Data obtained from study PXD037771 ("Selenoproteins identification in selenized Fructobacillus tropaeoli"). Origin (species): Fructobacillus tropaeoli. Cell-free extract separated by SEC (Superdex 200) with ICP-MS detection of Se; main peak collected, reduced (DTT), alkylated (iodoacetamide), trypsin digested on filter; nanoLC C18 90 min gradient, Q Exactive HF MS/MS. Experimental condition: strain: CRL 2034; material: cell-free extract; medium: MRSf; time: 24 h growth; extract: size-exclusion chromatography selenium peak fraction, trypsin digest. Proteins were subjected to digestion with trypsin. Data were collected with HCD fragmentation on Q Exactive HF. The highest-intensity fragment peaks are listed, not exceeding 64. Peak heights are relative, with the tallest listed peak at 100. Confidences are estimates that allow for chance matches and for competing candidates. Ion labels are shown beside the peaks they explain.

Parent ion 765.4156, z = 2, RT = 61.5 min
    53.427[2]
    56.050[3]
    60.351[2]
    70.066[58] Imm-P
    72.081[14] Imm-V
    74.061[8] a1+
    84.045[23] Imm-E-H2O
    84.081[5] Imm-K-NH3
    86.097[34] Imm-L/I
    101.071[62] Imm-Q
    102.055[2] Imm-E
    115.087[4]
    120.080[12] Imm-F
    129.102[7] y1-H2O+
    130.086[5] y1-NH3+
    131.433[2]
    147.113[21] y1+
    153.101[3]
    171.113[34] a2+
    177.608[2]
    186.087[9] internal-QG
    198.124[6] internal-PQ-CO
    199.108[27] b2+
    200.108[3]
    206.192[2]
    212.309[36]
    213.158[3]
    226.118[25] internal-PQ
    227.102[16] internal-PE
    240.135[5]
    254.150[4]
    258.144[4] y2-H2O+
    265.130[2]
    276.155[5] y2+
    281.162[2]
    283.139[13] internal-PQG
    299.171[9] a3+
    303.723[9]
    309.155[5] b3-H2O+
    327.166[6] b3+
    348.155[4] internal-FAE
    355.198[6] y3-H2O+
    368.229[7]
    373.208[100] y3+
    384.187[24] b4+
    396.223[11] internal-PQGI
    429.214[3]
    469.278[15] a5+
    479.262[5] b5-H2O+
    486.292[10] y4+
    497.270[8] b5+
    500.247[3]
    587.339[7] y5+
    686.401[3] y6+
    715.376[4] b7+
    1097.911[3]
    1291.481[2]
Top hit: TPQGIFAEVTLPEK (prob. 99%)
Formula: C70H112N16O22
Precursor mass error: +1.9 ppm
Matched intensity: 86%
Bond coverage: 11 of 13
Protein match: rRNA methylase (FTRO_0060190, A0A3F3HGV6)
Position in protein: 87-100
Organism: Fructobacillus tropaeoli
Measured neutral mass: 1528.817 Da
Order not shown by the fragments: T1-P2, F6-A7